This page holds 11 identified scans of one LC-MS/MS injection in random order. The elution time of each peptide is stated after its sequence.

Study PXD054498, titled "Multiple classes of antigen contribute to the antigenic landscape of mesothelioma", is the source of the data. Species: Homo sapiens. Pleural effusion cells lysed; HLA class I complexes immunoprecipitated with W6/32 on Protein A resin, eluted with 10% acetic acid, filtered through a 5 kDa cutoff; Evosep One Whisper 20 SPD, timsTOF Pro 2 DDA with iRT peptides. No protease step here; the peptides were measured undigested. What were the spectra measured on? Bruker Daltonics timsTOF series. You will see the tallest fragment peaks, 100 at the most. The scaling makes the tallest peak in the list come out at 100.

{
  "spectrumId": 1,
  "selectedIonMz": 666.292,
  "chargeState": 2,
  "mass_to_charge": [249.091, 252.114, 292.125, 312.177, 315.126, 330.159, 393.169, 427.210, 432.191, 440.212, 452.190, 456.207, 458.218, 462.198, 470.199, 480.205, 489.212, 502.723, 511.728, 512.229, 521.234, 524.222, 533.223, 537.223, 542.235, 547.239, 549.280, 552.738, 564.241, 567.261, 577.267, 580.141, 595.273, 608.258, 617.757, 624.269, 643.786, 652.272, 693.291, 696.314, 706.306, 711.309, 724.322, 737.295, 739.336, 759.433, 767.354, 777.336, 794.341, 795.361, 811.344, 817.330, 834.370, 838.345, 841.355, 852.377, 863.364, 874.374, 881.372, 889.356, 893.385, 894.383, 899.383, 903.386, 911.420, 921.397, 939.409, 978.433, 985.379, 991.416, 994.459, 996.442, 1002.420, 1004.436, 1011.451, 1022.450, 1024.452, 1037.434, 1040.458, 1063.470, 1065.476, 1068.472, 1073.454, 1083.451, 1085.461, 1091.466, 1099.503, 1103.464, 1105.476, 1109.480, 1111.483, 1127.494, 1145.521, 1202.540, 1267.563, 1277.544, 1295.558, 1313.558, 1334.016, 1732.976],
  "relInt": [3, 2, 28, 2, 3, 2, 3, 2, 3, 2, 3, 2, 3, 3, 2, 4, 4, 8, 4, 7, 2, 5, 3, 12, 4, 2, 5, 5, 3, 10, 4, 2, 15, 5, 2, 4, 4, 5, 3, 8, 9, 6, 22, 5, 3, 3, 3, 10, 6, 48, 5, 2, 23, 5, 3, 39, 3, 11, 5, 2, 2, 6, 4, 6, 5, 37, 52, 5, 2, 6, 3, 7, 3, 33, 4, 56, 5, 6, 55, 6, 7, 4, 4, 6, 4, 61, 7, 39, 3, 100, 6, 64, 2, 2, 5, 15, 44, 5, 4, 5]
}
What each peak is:
- y2, 292.13
- b3, 330.16
- y3, 393.17
- b4-H2O, 440.21
- b4, 458.22
- y4-H2O, 462.20
- b9²⁺, 470.20
- y4, 480.21
- b10-H2O²⁺, 511.73
- b10-NH3²⁺, 512.23
- y5, 537.22
- b11²⁺, 564.24
- b5-H2O, 577.27
- b5, 595.27
- y6, 608.26
- a6, 696.31
- b6-H2O, 706.31
- b6, 724.32
- y7, 737.30
- a7, 767.35
- b7-H2O, 777.34
- b7, 795.36
- b8-H2O, 834.37
- b8, 852.38
- y8, 874.37
- a9, 911.42
- b9-H2O, 921.40
- b9, 939.41
- y9-NH3, 985.38
- y9, 1002.42
- b10-H2O, 1022.45
- b10, 1040.46
- y10-H2O, 1085.46
- a11, 1099.50
- y10, 1103.46
- b11-H2O, 1109.48
- b11, 1127.49
- y11, 1202.54
Possible sequences:
1. EVTQHEAGSTSW | confident
tR = 13.2 min

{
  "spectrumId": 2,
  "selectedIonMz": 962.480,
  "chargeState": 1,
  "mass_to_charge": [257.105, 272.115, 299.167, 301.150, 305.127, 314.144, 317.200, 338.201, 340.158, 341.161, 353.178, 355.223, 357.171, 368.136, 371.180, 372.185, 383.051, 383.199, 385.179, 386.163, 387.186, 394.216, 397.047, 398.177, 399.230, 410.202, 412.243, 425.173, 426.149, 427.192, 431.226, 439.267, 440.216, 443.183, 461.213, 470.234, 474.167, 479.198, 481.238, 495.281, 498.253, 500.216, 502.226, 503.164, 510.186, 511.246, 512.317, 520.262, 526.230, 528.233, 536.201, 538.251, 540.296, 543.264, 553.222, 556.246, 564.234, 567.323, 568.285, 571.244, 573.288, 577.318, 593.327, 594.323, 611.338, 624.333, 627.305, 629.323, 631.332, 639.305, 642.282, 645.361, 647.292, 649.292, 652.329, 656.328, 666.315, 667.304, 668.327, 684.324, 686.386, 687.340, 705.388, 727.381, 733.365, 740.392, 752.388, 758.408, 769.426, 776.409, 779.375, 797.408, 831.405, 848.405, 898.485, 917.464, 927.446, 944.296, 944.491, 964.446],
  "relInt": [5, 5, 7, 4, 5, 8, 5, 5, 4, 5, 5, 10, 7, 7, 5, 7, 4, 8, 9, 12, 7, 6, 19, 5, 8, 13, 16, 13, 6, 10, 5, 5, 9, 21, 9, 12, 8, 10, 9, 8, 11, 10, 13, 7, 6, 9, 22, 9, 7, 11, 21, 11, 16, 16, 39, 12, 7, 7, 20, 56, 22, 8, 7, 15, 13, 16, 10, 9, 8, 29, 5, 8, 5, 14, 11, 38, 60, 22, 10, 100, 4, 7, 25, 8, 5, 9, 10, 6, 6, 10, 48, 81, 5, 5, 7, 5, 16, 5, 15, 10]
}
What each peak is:
- internal GQL, 299.17
- internal GAGQ, 314.14
- b5, 386.16
- b6-H2O, 425.17
- b6, 443.18
- b7-H2O, 553.22
- b7, 571.24
- y5, 577.32
- y6-NH3, 631.33
- a8, 656.33
- b8-H2O, 666.32
- b8-NH3, 667.30
- b8, 684.32
- y7, 705.39
- y8, 776.41
- b9, 797.41
Possible sequences:
1. GEAGAGQLLF | confident
tR = 42.6 min

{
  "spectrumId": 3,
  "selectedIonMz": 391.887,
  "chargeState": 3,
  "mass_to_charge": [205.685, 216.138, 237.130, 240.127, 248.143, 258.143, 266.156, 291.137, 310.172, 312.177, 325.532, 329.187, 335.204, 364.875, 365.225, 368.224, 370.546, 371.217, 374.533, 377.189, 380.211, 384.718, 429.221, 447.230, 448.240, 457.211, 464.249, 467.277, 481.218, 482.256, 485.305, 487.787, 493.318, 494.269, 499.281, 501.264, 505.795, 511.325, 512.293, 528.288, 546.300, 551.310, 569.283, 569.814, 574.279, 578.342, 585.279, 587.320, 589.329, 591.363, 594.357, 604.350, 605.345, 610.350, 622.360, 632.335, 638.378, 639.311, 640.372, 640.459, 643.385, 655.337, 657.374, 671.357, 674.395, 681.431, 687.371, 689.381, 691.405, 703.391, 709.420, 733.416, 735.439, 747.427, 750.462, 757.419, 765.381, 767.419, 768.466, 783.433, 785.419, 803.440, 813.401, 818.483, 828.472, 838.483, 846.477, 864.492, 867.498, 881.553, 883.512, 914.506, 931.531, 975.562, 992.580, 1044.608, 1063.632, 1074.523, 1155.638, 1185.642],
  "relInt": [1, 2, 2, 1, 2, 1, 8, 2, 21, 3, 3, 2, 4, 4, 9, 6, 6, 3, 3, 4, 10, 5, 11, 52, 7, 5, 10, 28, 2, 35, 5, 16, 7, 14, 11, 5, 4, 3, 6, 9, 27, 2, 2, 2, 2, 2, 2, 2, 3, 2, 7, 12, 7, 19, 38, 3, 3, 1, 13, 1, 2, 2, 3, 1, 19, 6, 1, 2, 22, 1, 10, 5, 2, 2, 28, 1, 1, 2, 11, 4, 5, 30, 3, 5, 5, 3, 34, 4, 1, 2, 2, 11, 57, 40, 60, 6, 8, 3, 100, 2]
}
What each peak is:
- internal VH, 237.13
- internal KE, 258.14
- internal HK, 266.16
- y2, 310.17
- y5-NH3²⁺, 329.19
- internal KVH, 365.23
- b3, 371.22
- y3-H2O, 429.22
- y3, 447.23
- y3 M+1, 448.24
- b4-H2O, 482.26
- internal KEKV, 485.31
- b8-H2O²⁺, 487.79
- internal KVHK, 493.32
- internal EKVH, 494.27
- y4-H2O, 528.29
- y4, 546.30
- b5-H2O, 610.35
- y5-NH3, 657.37
- y5, 674.40
- b6-H2O, 709.42
- y6-H2O, 785.42
- y6, 803.44
- b7-H2O, 846.48
- b7, 864.49
- y7-NH3, 914.51
- y7, 931.53
- b8-NH3, 975.56
- b8, 992.58
- y8, 1044.61
Possible sequences:
1. EIKEKVHKY | confident
tR = 5.6 min

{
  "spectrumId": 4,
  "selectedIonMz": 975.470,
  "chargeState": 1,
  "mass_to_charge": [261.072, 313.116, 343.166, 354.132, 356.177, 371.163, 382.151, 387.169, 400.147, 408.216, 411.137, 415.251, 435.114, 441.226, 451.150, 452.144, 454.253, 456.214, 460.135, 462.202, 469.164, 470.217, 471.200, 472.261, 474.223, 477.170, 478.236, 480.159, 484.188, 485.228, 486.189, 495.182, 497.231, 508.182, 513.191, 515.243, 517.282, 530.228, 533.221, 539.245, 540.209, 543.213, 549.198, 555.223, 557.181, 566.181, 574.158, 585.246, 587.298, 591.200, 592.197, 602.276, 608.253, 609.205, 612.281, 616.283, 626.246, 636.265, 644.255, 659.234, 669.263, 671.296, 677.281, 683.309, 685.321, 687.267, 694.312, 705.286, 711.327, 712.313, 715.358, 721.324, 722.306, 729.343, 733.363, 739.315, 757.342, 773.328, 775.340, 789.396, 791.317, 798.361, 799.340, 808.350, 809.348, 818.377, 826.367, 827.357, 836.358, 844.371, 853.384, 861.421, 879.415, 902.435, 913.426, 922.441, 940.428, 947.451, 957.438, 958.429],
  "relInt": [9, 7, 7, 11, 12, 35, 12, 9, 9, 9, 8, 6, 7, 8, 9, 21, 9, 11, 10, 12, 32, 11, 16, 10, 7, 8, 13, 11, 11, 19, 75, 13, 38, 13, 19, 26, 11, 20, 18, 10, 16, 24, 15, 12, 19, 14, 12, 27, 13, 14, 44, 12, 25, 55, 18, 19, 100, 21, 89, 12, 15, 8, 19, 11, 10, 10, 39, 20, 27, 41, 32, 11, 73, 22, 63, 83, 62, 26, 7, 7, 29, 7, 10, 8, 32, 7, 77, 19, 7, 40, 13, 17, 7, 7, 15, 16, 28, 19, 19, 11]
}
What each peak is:
- a3, 343.17
- b3, 371.16
- y4-H2O, 415.25
- b4-NH3, 469.16
- b4, 486.19
- b5, 543.21
- y6-H2O, 587.30
- b6-H2O, 626.25
- b6, 644.26
- y7-H2O, 715.36
- a7, 729.34
- y7, 733.36
- b7, 757.34
- b8-H2O, 826.37
- b8-H2O M+1, 827.36
- b8, 844.37
- y8, 861.42
- prec-NH3, 958.43
Possible sequences:
1. NQQDGTLSL | confident
tR = 24.8 min

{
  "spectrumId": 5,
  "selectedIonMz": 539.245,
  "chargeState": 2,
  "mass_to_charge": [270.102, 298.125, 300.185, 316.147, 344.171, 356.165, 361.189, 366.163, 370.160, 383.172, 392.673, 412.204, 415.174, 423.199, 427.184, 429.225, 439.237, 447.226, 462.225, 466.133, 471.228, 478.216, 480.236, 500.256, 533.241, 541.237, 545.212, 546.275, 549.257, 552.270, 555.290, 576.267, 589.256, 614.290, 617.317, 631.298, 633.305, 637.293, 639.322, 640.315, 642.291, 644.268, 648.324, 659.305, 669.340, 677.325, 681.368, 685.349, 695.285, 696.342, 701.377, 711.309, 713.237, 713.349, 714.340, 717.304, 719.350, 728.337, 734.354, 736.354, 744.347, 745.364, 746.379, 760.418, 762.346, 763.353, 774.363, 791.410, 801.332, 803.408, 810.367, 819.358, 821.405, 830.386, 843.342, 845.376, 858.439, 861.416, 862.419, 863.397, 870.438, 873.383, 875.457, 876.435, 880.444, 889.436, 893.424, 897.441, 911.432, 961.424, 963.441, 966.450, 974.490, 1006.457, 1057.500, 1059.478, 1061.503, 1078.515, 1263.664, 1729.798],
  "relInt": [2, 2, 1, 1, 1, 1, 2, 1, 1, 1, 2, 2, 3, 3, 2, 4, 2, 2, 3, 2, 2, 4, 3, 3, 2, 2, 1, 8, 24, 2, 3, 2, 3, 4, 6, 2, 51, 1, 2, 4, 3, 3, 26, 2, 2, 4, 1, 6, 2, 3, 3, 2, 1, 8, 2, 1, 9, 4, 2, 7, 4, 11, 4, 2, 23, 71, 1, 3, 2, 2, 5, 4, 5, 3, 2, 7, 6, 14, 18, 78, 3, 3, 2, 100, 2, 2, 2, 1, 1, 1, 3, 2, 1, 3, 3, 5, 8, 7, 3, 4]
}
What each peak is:
- b3, 316.15
- y2-NH3, 344.17
- y2, 361.19
- y7-H2O²⁺, 423.20
- b4-H2O, 427.18
- y4, 546.28
- y5, 633.31
- b7, 717.30
- y6-H2O, 744.35
- y6, 762.35
- y7-H2O, 845.38
- y7, 863.40
- b8, 873.38
Possible sequences:
1. DVTESNARW | confident
tR = 15.7 min

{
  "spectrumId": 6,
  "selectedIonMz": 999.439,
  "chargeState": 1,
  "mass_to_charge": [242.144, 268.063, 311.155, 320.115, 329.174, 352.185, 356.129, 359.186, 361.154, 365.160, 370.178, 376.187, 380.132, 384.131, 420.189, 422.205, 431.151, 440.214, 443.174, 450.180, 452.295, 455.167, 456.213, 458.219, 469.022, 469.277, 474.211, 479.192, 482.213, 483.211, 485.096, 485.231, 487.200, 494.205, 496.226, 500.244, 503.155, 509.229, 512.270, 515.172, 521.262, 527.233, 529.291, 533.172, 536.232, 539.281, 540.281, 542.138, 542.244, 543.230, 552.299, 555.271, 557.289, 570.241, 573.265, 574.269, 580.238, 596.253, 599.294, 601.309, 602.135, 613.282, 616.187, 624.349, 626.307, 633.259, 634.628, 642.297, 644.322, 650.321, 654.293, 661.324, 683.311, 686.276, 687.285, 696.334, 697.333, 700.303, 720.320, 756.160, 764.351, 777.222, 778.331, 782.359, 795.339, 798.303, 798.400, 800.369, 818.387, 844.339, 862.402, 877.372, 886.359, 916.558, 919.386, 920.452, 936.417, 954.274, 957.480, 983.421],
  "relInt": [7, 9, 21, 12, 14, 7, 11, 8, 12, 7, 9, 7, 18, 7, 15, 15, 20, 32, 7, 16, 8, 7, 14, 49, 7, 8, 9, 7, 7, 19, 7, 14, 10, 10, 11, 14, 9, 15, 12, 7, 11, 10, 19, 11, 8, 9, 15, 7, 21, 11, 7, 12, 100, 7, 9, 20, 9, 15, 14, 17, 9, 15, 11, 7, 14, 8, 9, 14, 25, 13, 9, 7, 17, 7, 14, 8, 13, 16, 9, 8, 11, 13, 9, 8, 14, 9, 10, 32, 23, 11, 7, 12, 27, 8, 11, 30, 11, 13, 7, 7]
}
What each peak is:
- b5-H2O, 440.21
- y4, 443.17
- b5, 458.22
- a6, 529.29
- b6-H2O, 539.28
- y5, 542.24
- b6, 557.29
- y6, 613.28
- b7-H2O, 626.31
- b7, 644.32
- y7, 700.30
- b9-H2O, 800.37
- b9, 818.39
Possible sequences:
1. EVASAVSSSY | probable
tR = 14.9 min

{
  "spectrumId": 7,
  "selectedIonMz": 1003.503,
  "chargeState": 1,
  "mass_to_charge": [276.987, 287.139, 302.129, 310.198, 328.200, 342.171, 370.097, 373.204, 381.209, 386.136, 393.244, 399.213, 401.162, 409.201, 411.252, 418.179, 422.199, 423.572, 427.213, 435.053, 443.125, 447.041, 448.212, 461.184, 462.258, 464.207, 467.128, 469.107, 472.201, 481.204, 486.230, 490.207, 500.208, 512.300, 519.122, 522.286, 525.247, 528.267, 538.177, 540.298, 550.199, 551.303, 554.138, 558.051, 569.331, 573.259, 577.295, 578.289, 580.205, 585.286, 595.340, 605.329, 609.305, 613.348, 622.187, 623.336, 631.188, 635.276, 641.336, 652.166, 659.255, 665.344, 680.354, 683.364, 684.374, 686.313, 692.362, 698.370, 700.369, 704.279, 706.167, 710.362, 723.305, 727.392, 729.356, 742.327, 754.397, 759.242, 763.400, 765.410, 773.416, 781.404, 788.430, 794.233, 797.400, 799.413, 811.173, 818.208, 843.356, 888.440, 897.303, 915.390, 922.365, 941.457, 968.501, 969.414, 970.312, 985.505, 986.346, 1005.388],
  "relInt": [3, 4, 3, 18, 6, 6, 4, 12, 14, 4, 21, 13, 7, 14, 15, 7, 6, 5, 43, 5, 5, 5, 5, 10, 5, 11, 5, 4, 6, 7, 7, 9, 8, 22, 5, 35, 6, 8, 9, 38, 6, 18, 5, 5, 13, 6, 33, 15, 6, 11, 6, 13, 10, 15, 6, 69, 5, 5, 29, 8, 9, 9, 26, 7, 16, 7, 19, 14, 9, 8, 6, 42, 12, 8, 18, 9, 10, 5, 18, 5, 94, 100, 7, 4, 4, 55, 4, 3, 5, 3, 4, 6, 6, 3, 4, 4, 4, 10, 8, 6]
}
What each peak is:
- internal LTSA, 373.20
- b4-H2O, 409.20
- internal TPVL, 411.25
- b4, 427.21
- y4, 464.21
- a5, 512.30
- b5-H2O, 522.29
- b5, 540.30
- internal PVLTSA, 569.33
- y5, 577.30
- y5 M+1, 578.29
- a6, 613.35
- b6-H2O, 623.34
- b6, 641.34
- b7-H2O, 710.36
- y7, 773.42
- b8-H2O, 781.40
- b8, 799.41
- prec-H2O, 985.51
Possible sequences:
1. ETPVLTSAW | confident
tR = 40.3 min

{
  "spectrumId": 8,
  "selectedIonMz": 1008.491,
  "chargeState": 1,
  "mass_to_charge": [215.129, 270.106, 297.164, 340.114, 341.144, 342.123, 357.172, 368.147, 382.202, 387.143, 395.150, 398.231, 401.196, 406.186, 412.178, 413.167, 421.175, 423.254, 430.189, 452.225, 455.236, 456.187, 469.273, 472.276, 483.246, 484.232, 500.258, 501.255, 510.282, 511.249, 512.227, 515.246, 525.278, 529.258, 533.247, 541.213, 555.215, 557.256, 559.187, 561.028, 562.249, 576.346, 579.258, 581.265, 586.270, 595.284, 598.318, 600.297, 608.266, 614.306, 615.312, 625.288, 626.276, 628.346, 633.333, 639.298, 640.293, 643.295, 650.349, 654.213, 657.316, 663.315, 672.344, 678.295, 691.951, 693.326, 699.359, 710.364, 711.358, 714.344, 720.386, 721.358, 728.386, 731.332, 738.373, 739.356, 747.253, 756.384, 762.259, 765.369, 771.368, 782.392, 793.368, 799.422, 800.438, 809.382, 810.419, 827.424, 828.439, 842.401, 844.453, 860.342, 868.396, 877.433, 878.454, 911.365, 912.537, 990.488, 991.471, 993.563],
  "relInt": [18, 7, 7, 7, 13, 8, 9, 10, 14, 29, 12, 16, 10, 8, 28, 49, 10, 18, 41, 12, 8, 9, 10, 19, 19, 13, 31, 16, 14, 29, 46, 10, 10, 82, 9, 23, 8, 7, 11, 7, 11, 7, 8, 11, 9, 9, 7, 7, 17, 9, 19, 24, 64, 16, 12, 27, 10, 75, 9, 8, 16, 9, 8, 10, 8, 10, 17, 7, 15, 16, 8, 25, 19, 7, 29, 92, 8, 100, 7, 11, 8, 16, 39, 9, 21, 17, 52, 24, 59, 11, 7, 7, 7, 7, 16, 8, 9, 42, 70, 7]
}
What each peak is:
- internal AVNI, 398.23
- internal ETAV, 401.20
- b4-H2O, 412.18
- b4-NH3, 413.17
- b4, 430.19
- b5-H2O, 511.25
- b5-NH3, 512.23
- b5, 529.26
- a6, 615.31
- b6-H2O, 625.29
- b6-NH3, 626.28
- y6-NH3, 633.33
- b6, 643.30
- y6, 650.35
- a7, 728.39
- b7-H2O, 738.37
- b7-NH3, 739.36
- b7, 756.38
- a8, 799.42
- b8, 827.42
- prec-H2O, 990.49
- prec-NH3, 991.47
Possible sequences:
1. QETAVNIAY | confident
tR = 25.0 min

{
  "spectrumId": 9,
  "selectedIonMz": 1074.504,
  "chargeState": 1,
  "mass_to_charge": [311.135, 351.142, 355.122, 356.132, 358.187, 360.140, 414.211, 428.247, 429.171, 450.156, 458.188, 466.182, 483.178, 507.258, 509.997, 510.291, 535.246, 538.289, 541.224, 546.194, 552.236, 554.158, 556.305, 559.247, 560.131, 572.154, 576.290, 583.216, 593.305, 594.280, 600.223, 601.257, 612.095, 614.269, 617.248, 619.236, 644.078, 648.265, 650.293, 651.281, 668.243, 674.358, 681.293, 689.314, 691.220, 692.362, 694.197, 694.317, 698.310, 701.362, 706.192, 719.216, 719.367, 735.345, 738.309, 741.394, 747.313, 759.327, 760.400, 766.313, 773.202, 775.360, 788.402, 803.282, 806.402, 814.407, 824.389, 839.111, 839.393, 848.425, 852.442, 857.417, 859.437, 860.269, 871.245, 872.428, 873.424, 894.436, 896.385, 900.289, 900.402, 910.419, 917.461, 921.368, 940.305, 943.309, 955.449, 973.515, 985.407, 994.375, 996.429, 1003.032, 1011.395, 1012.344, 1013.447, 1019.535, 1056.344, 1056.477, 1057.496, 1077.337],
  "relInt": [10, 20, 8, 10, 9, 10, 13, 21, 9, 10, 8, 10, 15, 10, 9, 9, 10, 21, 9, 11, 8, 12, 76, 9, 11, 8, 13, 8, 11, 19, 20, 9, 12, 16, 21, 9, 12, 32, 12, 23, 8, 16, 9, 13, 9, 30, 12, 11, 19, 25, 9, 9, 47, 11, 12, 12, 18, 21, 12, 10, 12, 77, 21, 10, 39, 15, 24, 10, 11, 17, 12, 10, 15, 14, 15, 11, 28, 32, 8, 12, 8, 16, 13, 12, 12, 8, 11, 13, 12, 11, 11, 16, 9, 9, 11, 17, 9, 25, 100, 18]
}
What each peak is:
- b4, 428.25
- internal KQYS, 507.26
- b5-H2O, 538.29
- b5, 556.31
- b6-H2O, 701.36
- b6, 719.37
- y6, 775.36
- b7, 806.40
- prec-H2O, 1056.48
Possible sequences:
1. EAVKQYSSY | confident
tR = 9.9 min

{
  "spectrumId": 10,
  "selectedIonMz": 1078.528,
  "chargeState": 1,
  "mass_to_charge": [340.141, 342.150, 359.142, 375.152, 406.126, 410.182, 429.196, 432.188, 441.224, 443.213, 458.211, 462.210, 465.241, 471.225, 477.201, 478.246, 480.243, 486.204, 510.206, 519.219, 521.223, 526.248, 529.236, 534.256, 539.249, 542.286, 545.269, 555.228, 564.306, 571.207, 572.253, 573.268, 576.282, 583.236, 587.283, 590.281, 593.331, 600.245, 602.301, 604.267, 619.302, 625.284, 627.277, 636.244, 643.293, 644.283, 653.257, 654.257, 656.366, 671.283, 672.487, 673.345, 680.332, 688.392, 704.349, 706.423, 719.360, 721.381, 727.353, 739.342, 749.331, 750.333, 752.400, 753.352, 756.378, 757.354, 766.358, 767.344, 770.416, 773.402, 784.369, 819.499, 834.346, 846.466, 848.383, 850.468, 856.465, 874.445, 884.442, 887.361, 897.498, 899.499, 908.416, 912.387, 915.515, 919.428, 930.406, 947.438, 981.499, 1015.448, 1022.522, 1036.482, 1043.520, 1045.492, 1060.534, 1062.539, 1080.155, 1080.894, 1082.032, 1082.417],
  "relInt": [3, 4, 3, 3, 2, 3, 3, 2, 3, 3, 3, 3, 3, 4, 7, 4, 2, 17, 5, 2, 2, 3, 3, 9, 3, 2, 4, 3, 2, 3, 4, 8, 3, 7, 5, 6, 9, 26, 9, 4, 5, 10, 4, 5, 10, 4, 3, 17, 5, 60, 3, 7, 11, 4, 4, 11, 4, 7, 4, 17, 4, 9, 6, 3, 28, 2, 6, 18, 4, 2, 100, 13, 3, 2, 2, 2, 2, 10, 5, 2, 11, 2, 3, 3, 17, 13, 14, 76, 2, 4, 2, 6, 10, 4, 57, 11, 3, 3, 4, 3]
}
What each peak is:
- a4, 458.21
- internal YQNA, 477.20
- b4, 486.20
- a5, 572.25
- y5, 593.33
- b5, 600.25
- a6, 643.29
- b6-NH3, 654.26
- b6, 671.28
- y6-NH3, 704.35
- y6, 721.38
- a7, 756.38
- b7-H2O, 766.36
- b7-NH3, 767.34
- b7, 784.37
- y7, 884.44
- a8, 919.43
- b8-NH3, 930.41
- b8, 947.44
Possible sequences:
1. GHYQNALYL | confident
tR = 27.8 min

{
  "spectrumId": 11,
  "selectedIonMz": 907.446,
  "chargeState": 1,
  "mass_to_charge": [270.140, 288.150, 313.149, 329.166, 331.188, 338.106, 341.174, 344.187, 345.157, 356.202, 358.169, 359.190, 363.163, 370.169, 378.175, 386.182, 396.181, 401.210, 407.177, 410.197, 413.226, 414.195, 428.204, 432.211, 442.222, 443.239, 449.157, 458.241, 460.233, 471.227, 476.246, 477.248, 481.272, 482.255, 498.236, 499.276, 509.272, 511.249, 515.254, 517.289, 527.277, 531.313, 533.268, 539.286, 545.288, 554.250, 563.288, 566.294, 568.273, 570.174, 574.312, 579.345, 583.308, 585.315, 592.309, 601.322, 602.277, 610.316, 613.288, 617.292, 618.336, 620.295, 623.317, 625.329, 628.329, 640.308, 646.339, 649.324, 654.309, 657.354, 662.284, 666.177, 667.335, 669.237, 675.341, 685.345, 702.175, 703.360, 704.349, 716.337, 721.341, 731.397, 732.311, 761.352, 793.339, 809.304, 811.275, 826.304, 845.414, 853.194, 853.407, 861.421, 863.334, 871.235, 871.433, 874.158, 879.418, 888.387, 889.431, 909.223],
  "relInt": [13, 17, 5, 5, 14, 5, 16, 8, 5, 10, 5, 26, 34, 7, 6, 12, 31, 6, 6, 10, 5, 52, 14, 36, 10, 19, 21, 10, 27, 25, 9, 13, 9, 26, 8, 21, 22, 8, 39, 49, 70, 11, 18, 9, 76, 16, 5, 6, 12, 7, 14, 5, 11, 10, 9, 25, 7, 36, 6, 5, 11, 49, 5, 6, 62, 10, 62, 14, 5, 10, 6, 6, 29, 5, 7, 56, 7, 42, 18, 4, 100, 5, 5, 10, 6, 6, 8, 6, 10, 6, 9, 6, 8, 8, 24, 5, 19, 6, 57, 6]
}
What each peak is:
- b3, 288.15
- y3-H2O, 345.16
- internal TSGL, 359.19
- y3, 363.16
- b5-H2O, 414.20
- b5, 432.21
- y4-H2O, 458.24
- y4, 476.25
- y5-H2O, 515.25
- a6, 517.29
- b6-H2O, 527.28
- y5, 533.27
- b6, 545.29
- y6-H2O, 602.28
- a7, 618.34
- y6, 620.30
- b7-H2O, 628.33
- b7, 646.34
- b8-H2O, 685.35
- b8, 703.36
- y7, 721.34
- prec-H2O, 889.43
Possible sequences:
1. SVTSGLTGW | confident
tR = 36.2 min